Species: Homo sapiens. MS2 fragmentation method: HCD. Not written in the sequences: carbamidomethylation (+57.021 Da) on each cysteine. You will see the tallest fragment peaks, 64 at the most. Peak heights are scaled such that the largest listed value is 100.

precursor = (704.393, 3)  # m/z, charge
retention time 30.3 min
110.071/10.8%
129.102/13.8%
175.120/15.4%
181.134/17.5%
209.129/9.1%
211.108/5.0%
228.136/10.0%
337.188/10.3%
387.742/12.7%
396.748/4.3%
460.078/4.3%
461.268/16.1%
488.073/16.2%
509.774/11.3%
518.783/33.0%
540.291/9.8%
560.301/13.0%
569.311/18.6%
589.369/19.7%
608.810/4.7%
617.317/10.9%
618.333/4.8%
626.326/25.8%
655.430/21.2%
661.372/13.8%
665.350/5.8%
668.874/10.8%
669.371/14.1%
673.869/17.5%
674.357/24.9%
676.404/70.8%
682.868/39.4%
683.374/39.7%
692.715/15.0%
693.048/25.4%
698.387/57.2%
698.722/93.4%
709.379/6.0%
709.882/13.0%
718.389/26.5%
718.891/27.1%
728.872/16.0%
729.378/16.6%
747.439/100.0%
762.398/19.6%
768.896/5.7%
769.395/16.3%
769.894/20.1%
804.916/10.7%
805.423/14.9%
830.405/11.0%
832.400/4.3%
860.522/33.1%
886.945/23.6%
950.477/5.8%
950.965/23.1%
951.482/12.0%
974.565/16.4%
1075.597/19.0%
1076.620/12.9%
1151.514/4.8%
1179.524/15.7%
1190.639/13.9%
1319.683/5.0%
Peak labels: y1 +R (175.120) | y5 (589.369) | y6 +S (676.404) | y7 +A (747.439) | y8 +L (860.522) | y9 +N (974.565) | y10 +T (1075.597) | y11 +D (1190.639) | y12 +E (1319.683) | y13 2+ +H (728.872) | b7 2+ (396.748) | b8 2+ +E (461.268) | b9 2+ +D (518.783) | b11 2+ +TN (626.326) | b12 2+ +L (682.868) | b13 2+ +A (718.389) | b15 2+ +SS (805.423) | b2-H2O (211.108) | b7-H2O 2+ (387.742) | b9-H2O 2+ (509.774) | b10-H2O 2+ (560.301) | b11-H2O 2+ (617.317) | b12-H2O 2+ (673.869) | b12-NH3 2+ (674.357) | b13-H2O 2+ (709.379) | parent-H2O 3+ (698.387) | parent-NH3 3+ (698.722) | NL internal (228.136) | immonium H (110.071) | b12 2+ 13C (683.374) | b13 2+ 13C (718.891) | y13 2+ 13C (729.378)
Sequence: LDGKLKHEDTNLASSTIIR (confidence 50%); LDGKLKHEDTNLASSTLLR (confidence 50%)
Leucine and isoleucine cannot be told apart here.
Observed mass: 2110.157 Da